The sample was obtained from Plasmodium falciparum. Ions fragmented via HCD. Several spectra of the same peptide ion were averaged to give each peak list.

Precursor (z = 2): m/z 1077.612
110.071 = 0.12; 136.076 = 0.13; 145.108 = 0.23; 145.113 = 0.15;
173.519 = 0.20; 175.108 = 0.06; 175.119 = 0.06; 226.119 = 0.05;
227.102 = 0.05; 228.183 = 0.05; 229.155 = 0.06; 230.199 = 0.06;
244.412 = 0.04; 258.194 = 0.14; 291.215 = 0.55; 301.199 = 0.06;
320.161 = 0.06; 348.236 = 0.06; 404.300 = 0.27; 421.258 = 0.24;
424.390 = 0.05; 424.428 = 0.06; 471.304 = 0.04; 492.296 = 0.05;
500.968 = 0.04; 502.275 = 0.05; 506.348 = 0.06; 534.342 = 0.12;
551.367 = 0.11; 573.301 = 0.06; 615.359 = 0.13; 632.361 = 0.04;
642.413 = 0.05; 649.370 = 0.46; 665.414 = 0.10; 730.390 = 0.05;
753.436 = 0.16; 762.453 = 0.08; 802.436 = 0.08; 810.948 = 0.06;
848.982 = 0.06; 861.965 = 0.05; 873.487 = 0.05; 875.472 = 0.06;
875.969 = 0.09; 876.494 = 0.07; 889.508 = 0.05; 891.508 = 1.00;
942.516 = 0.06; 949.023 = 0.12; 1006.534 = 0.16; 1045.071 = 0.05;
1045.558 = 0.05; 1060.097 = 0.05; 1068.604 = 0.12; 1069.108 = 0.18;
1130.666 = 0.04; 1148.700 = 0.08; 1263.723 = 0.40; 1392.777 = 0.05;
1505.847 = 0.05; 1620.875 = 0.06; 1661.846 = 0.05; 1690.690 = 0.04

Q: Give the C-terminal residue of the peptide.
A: That is lysine (K).

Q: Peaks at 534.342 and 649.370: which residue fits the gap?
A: The difference is 115.028, which corresponds to aspartate (D), residue mass 115.027.

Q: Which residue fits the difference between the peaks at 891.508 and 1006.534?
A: They sit 115.026 apart, and that matches aspartate (D) (residue mass 115.027).

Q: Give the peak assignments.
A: {"immonium Y": 136.076, "whole tag": 145.108, "int(PE)": 227.102, "a1": 230.199, "b1": 258.194, "y1": 291.215, "y2": 404.300, "b2": 421.258, "int(NK(+144.10)D)": 502.275, "a3": 506.348, "b3": 534.342, "y3": 551.367, "int(DLNK(+144.10))": 615.359, "b8^2+": 632.361, "b4": 649.370, "y4": 665.414, "y10^2+": 753.436, "b5": 762.453, "b11^2+": 802.436, "y11^2+": 810.948, "b12^2+": 875.969, "b6": 876.494, "y6": 891.508, "y13^2+": 949.023, "y7": 1006.534, "prec-H2O^2+": 1068.604, "prec-NH3^2+": 1069.108, "b7": 1148.700, "b8": 1263.723, "y9": 1392.777, "y11": 1620.875}

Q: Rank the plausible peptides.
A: (+144.10)-IYIDLNK(+144.10)DPENFLK(+144.10) (0.99)

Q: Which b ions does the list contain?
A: b1, b2, b3, b4, b5, b6, b7, b8, b11 and b12.

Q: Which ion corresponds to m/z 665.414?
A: The peak at m/z 665.414 is the ion y4, which here means the last 4 residues (NFLK), charge 1+.